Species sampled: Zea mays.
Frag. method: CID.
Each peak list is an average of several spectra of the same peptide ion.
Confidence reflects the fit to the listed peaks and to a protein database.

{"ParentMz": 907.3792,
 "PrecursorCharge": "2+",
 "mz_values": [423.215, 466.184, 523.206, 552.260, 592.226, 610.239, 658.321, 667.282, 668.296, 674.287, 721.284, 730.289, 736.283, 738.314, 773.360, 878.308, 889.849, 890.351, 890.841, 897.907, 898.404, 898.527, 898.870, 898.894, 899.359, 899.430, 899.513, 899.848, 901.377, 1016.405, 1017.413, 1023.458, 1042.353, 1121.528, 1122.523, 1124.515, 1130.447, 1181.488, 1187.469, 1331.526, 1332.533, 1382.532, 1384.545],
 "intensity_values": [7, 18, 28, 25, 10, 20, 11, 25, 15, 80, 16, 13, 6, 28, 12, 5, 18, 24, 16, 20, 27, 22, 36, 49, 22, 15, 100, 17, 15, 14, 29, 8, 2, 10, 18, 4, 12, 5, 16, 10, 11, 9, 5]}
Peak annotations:
423.215: y3 +FEK
552.260: y4 +E
667.282: y5 +D
738.314: y6 +A
901.377: y7 +Y
1016.405: y8 +D
1130.447: y9 +N
1187.469: y10 +G
1331.526: y12 +GS
730.289: y13 2+ +Q
721.284: y6-NH3
466.184: b4-NH3
523.206: b5-NH3
610.239: b6-NH3
668.296: y5 isotope
1332.533: y12 isotope
Rank 1: QPEQGSGNDYADEFEK 99%
PTMs: none
Stretches of unproven order: Q1-E3, G5-S6, F14-K16